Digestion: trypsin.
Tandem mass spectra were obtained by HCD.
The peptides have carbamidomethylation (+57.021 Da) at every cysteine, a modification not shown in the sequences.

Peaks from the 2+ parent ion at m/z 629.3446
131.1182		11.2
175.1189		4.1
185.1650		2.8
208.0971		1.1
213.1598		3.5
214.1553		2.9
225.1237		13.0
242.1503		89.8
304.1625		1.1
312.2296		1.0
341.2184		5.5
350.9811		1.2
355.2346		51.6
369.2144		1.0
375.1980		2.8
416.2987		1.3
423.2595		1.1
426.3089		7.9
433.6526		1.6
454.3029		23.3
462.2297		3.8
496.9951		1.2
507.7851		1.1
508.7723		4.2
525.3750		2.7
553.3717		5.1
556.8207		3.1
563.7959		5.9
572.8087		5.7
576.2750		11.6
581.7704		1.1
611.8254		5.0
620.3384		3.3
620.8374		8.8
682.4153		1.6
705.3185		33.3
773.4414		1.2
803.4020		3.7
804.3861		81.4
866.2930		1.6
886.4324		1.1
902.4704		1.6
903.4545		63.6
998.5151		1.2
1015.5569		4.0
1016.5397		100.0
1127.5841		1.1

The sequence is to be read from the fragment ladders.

The precursor m/z of 629.3446 at charge 2+ translates to a neutral mass of 1256.675 Da.

In the y series, reading runs from the C-terminus and begins at water plus a proton (19.018):
y1 175.1189: +156.1011 = R
y2 304.1625: +129.0436 = maybe E
y3 375.1980: +71.0355 = A
y4 462.2297: +87.0317 = S
y5 576.2750: +114.0453 = N
y6 705.3185: +129.0435 = E
y7 804.3861: +99.0676 = V
y8 903.4545: +99.0684 = V
y9 1016.5397: +113.0852 = L/I
Beyond the last y ion, up to the whole peptide (MH+): 241.14 = possibly L/I + Q (order not shown)

b fragments, read from the N-terminus, starting with one proton (1.007):
b2 242.1503: +241.1430 = possibly L/I + Q (order not shown)
b3 355.2346: +113.0843 = L/I
b4 454.3029: +99.0683 = V
b5 553.3717: +99.0688 = V
b6 682.4153: +129.0436 = E

From these steps alone: (241.1430 Da)LVVENSA(129.0436 Da)R. L is written for L/I.

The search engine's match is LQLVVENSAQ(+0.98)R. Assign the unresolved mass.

241.1430: LQ, 241.143 by calculation
129.0436: Q(+0.98), 129.043 by calculation
The whole peptide comes to 1256.672 Da, against 1256.675 measured.

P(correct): 0.99
Annotated peaks: 175.1189: y_1 | 185.1650: LV-CO internal | 213.1598: LV internal | 214.1553: a_2 | 225.1237: b_2-NH3 | 242.1503: b_2 | 304.1625: y_2 | 312.2296: LVV internal | 341.2184: QLV internal | 355.2346: b_3 | 375.1980: y_3 | 426.3089: a_4 | 454.3029: b_4 | 462.2297: y_4 | 508.7723: y_9++ | 525.3750: a_5 | 553.3717: b_5 | 563.7959: y_10-H2O++ | 576.2750: y_5 | 620.3384: precursor-H2O++ | 620.8374: precursor-NH3++ | 682.4153: b_6 | 705.3185: y_6 | 804.3861: y_7 | 886.4324: y_8-NH3 | 903.4545: y_8 | 1016.5397: y_9